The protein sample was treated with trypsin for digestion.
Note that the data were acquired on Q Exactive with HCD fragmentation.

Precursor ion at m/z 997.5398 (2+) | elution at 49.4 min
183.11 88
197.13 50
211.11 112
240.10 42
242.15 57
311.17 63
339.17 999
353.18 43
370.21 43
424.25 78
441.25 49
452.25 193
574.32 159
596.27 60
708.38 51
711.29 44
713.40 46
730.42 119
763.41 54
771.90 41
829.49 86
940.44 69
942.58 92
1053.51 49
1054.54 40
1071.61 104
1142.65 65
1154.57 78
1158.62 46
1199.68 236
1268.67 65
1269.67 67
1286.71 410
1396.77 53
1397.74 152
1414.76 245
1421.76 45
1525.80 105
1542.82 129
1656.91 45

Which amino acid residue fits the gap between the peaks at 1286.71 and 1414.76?
Delta = 128.05; match: glutamine (Q) (residue mass 128.06).

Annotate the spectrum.
574.32: y6, 730.42: y7 +R, 829.49: y8 +V, 942.58: y9 +L, 1071.61: y10 +E, 1142.65: y11 +A, 1199.68: y12 +G, 1286.71: y13 +S, 1414.76: y14 +Q, 1542.82: y15 +Q, 211.11: b2 +[Gln->pyro-Glu]-QV, 339.17: b3 +Q, 452.25: b4 +L, 713.40: y7-NH3, 1269.67: y13-NH3, 1397.74: y14-NH3, 1525.80: y15-NH3, 763.41: y15-NH3²⁺, 183.11: a2, 311.17: a3, 424.25: a4, 242.15: int(QL), 370.21: int(QLQ)

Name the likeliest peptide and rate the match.
[Gln->pyro-Glu]-QVQLQQSGAELVRPGSSVK - 0.99

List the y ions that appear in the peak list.
y6, y7, y8, y9, y10, y11, y12, y13, y14 and y15.